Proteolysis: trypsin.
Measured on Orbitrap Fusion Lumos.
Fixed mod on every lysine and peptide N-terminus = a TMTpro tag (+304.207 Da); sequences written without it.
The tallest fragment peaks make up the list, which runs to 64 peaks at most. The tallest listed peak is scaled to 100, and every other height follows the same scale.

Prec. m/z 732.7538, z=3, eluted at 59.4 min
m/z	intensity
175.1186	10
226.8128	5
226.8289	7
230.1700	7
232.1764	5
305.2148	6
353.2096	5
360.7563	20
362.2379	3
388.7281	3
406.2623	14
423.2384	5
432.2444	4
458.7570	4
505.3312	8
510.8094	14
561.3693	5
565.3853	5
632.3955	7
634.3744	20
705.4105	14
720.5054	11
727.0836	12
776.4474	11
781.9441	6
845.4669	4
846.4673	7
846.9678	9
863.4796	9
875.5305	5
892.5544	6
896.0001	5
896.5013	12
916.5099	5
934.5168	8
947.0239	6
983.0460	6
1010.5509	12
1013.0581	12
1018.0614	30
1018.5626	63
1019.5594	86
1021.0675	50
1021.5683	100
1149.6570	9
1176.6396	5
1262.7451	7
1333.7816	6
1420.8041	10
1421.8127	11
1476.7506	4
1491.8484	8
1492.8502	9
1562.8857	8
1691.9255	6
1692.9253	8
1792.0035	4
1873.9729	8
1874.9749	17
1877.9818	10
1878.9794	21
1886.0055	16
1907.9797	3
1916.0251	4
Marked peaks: y3++ at 360.7563 | b3+ at 634.3744 | b1+ at 406.2623 | y6++ at 510.8094 | b4+ at 705.4105 | prec-NH3+++ at 727.0836 | y3+ at 720.5054 | y10+ isotope at 1421.8127 | b5+ at 776.4474 | y1+ at 175.1186 | y10+ at 1420.8041 | b6+ at 863.4796 | y11+ isotope at 1492.8502 | y13++ isotope at 846.9678 | y7+ at 1149.6570 | b7+ at 934.5168 | y12+ at 1562.8857 | b2+ at 505.3312 | y13+ isotope at 1692.9253 | y11+ at 1491.8484 | y8+ at 1262.7451 | y13++ at 846.4673 | y12++ at 781.9441 | y13+ at 1691.9255 | y9+ at 1333.7816 | y5+ at 892.5544 | whole tag at 305.2148 | y14++ at 896.0001 | b9+ at 1176.6396 | b7-H2O+ at 916.5099 | y5-NH3+ at 875.5305 | b6-H2O+ at 845.4669 | b12+ at 1476.7506
Best candidate: TVEAASALEQGDLKR
Match confidence: confident
Modifications: only the fixed ones | Calculated mass: 2195.2407 Da | Mass error: -0.5 ppm | Bond coverage: 12 of 14 | Observed mass: 2195.240 Da | Residues the ladder does not order: G11-D12, L13-K14